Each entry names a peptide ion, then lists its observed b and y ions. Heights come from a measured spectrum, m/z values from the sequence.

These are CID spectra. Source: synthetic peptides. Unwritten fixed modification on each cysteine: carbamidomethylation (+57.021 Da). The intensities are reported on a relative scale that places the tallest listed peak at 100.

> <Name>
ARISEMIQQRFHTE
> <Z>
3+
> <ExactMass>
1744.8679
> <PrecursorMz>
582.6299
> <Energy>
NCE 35
945.454(5%) [y7] 929.487(4%) [b8] 817.395(8%) [y6] 801.429(28%) [b7] 799.915(15%) [b13++] 759.872(7%) [y12++] 749.391(100%) [b12++] 703.330(3%) [y11++]
689.337(13%) [y5] 688.345(20%) [b6] 680.861(28%) [b11++] 607.327(20%) [b10++] 595.293(3%) [y9++] 557.304(37%) [b5] 533.235(3%) [y4] 529.277(7%) [b9++]
473.230(3%) [y7++] 465.247(4%) [b8++] 428.262(2%) [b4] 409.201(2%) [y6++] 401.218(2%) [b7++] 386.167(3%) [y3] 345.172(2%) [y5++] 249.108(9%) [y2]
228.146(1%) [b2]
END

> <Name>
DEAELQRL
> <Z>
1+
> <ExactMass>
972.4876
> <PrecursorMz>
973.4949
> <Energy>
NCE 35
858.468(100%) [y7] 842.400(13%) [b7] 729.425(55%) [y6] 658.388(2%) [y5] 558.241(2%) [b5] 529.346(19%) [y4] 445.157(3%) [b4] 416.262(3%) [y3]
316.114(1%) [b3]
END

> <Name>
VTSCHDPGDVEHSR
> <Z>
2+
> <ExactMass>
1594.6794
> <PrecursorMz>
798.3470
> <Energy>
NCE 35
1334.543(2%) [b12] 1197.484(4%) [b11] 1148.508(4%) [y10] 1068.442(3%) [b10] 1011.449(13%) [y9] 969.373(14%) [b9] 896.422(100%) [y8] 748.813(4%) [y13++]
742.348(2%) [y6] 700.272(65%) [b6] 698.289(12%) [y12++] 654.773(4%) [y11++] 627.321(21%) [y5] 585.245(5%) [b5] 574.758(3%) [y10++] 528.253(3%) [y4]
399.210(5%) [y3]
END

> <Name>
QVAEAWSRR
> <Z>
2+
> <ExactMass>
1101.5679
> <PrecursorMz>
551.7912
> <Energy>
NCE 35
974.517(7%) [y8] 928.464(66%) [b8] 875.448(24%) [y7] 804.411(12%) [y6] 772.362(2%) [b7] 685.330(7%) [b6] 675.369(76%) [y5] 604.331(15%) [y4]
499.251(5%) [b5] 487.762(29%) [y8++] 464.735(17%) [b8++] 438.228(21%) [y7++] 428.214(19%) [b4] 418.252(12%) [y3] 402.709(17%) [y6++] 338.188(100%) [y5++]
331.220(6%) [y2] 302.669(2%) [y4++] 299.171(10%) [b3] 228.134(12%) [b2] 175.119(39%) [y1]
END

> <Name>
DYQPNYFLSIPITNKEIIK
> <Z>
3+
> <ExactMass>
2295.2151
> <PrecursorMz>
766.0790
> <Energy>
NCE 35
1009.570(32%) [y17++] 945.540(100%) [y16++] 897.014(2%) [y15++] 684.927(5%) [y12++] 528.327(2%) [y9++] 407.156(10%) [b3] 279.098(5%) [b2]
END

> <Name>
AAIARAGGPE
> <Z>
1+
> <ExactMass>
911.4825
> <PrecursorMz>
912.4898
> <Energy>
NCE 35
841.453(11%) [y9] 770.416(22%) [y8] 765.437(98%) [b9] 668.384(60%) [b8] 657.331(25%) [y7] 611.362(25%) [b7] 586.294(18%) [y6] 554.341(20%) [b6]
483.304(100%) [b5] 430.193(12%) [y5] 359.156(2%) [y4] 327.203(13%) [b4] 302.135(5%) [y3] 256.166(2%) [b3]
END

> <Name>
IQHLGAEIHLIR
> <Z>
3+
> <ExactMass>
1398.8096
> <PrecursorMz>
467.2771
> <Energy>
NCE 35
1021.615(1%) [y9] 908.531(8%) [y8] 862.478(2%) [b8] 749.394(7%) [b7] 651.430(2%) [y5] 643.870(1%) [y11++] 579.841(100%) [y10++] 556.814(2%) [b10++]
538.346(7%) [y4] 511.311(20%) [y9++] 500.272(4%) [b9++] 492.293(3%) [b4] 454.769(18%) [y8++] 426.259(1%) [y7++] 401.287(9%) [y3] 379.209(7%) [b3]
326.219(16%) [y5++] 288.203(3%) [y2] 269.677(7%) [y4++] 242.150(8%) [b2]
END

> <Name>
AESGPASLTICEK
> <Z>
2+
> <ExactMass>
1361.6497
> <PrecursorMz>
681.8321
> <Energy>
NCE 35
1216.551(4%) [b12] 1162.577(23%) [y11] 1087.509(3%) [b11] 1075.545(16%) [y10] 1018.524(36%) [y9] 927.478(9%) [b10] 921.471(3%) [y8] 850.434(36%) [y7]
814.394(6%) [b9] 763.402(30%) [y6] 713.346(10%) [b8] 650.318(42%) [y5] 646.314(3%) [y12++] 600.262(6%) [b7] 581.792(100%) [y11++] 549.270(17%) [y4]
538.276(11%) [y10++] 513.230(11%) [b6] 509.766(24%) [y9++] 436.186(35%) [y3] 382.205(1%) [y6++] 345.140(3%) [b4] 288.119(3%) [b3] 276.155(3%) [y2]
201.087(2%) [b2]
END

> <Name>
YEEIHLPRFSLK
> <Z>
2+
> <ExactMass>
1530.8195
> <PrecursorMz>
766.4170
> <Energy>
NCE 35
1385.721(5%) [b11] 1272.637(3%) [b10] 1239.721(3%) [y10] 1185.605(2%) [b9] 1110.678(7%) [y9] 1038.537(3%) [b8] 997.594(51%) [y8] 882.436(1%) [b7]
860.535(42%) [y7] 785.383(42%) [b6] 747.451(100%) [y6] 693.364(18%) [b11++] 684.885(11%) [y11++] 672.299(31%) [b5] 650.398(4%) [y5] 636.822(9%) [b10++]
620.364(29%) [y10++] 593.306(1%) [b9++] 555.843(14%) [y9++] 535.240(5%) [b4] 499.301(7%) [y8++] 494.297(3%) [y4] 422.156(16%) [b3] 293.113(11%) [b2]
END

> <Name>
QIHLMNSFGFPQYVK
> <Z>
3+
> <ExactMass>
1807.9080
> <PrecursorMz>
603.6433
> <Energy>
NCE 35
1175.567(4%) [b10] 1072.546(1%) [y9] 1028.498(9%) [b9] 985.514(5%) [y8] 971.477(4%) [b8] 840.932(14%) [y14++] 838.446(88%) [y7] 831.909(21%) [b14++]
824.408(17%) [b7] 784.390(2%) [y13++] 782.374(17%) [b13++] 781.424(19%) [y6] 737.376(4%) [b6] 715.860(1%) [y12++] 700.843(4%) [b12++] 659.318(1%) [y11++]
636.813(8%) [b11++] 634.356(100%) [y5] 623.333(2%) [b5] 593.798(3%) [y10++] 588.287(26%) [b10++] 537.303(5%) [y4] 536.777(2%) [y9++] 514.753(11%) [b9++]
493.261(8%) [y8++] 492.293(1%) [b4] 486.242(19%) [b8++] 419.727(2%) [y7++] 412.708(6%) [b7++] 409.245(4%) [y3] 391.216(14%) [y6++] 369.192(2%) [b6++]
317.682(17%) [y5++] 246.181(2%) [y2]
END

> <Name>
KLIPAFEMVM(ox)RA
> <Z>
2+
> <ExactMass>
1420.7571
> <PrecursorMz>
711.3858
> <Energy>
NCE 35
1293.669(6%) [y11] 1180.585(9%) [y10] 1067.501(100%) [y9] 970.448(3%) [y8] 899.411(5%) [y7] 799.471(2%) [b7] 752.343(4%) [y6] 670.429(5%) [b6]
666.862(14%) [b11++] 647.338(2%) [y11++] 623.300(5%) [y5] 590.796(13%) [y10++] 534.254(12%) [y9++] 523.360(2%) [b5] 492.260(1%) [y4] 393.191(1%) [y3]
355.270(20%) [b3] 242.186(2%) [b2]
END